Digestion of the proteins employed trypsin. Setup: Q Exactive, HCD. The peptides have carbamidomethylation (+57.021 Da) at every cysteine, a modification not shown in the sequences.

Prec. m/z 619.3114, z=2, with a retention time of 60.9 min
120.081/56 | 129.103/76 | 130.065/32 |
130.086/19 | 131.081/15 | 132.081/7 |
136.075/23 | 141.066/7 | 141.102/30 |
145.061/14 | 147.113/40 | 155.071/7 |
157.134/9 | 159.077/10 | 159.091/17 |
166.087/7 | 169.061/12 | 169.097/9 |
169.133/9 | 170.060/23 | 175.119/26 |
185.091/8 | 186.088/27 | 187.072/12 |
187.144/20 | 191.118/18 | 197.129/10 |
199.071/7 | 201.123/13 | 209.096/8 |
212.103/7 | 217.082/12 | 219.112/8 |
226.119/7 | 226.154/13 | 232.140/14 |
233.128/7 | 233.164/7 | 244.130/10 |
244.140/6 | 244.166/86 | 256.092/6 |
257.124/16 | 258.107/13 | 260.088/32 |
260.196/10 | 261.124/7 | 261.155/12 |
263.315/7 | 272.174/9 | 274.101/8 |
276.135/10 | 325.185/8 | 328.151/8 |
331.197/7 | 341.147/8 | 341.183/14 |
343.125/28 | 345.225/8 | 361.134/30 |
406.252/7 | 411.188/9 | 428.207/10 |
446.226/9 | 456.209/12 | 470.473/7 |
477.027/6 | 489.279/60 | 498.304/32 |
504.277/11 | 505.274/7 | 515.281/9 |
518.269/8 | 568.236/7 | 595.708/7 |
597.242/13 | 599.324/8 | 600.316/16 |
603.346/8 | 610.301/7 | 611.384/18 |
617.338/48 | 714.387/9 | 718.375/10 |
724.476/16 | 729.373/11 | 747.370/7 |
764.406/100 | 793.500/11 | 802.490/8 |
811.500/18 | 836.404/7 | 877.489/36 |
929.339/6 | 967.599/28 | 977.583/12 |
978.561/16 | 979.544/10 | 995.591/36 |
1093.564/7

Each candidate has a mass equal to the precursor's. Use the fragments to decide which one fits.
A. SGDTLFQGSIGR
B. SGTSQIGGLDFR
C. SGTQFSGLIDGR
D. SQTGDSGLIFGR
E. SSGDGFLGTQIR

A, SGDTLFQGSIGR.

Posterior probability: 99%
Fragment matches: imm F 120.081, b2 145.061, y1 175.119, y2 232.140, GDT-18 internal 256.092, b3 260.088, GDT internal 274.101, b4-18 343.125, y3 345.225, b4 361.134, b5-18 456.209, y5 489.279, y6-18 599.324, y6-17 600.316, y6 617.338, y7 764.406, y8 877.489, y10 1093.564